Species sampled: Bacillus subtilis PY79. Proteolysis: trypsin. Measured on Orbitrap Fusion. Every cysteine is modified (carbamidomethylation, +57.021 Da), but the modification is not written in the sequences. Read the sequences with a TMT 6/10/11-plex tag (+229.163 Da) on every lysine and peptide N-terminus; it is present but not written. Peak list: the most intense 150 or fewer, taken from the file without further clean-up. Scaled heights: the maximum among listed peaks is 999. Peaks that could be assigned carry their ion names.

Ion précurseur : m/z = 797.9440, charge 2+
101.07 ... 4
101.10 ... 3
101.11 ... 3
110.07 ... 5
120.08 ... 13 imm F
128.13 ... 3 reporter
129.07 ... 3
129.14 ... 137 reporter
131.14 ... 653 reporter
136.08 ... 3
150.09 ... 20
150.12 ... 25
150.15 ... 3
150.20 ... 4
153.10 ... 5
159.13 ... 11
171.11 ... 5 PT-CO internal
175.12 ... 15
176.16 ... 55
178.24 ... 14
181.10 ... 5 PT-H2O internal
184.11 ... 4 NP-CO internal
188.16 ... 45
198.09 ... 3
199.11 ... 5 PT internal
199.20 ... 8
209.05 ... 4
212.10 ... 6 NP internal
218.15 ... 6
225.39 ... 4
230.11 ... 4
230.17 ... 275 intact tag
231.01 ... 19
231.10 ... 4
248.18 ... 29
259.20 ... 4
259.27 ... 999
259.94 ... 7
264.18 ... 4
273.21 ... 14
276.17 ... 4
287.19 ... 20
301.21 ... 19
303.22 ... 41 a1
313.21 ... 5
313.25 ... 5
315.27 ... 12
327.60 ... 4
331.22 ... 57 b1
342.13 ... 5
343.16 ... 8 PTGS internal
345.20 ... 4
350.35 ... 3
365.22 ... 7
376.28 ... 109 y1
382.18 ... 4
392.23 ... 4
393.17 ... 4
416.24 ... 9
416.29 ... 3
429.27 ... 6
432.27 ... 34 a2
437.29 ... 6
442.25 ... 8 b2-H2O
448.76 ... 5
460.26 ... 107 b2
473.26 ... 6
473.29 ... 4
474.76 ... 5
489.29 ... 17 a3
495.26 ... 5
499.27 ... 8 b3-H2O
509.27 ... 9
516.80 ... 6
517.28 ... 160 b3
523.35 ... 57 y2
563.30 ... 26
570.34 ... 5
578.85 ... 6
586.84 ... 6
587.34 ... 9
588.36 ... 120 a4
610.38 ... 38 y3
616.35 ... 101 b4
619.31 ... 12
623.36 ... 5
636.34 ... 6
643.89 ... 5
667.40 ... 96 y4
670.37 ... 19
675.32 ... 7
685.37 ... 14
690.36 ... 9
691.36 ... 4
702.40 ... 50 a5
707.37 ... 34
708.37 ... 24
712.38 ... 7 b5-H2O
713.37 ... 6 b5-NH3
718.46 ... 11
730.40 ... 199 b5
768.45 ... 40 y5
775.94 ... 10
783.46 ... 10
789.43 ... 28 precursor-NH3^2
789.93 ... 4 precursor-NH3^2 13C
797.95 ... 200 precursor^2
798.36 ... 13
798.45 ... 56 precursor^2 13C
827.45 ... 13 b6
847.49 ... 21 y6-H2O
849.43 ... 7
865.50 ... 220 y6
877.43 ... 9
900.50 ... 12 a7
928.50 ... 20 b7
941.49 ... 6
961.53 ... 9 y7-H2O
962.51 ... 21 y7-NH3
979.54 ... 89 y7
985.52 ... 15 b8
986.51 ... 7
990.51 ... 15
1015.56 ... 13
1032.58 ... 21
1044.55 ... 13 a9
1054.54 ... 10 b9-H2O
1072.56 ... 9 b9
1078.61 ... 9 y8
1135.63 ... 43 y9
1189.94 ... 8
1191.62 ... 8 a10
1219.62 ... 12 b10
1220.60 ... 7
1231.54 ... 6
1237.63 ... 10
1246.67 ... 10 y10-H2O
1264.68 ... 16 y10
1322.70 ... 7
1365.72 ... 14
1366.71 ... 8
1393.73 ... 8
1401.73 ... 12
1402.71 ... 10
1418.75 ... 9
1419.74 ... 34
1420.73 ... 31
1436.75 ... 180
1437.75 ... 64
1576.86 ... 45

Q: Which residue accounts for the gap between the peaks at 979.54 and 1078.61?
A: Delta = 99.07; match: valine (V) (residue mass 99.07).

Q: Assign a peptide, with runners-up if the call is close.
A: TEGVNPTGSFK
Estimated confidence: confident, 99%

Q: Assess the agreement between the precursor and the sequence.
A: The calculated m/z is 797.9457, so the error is -2.1 ppm.

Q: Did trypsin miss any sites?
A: No.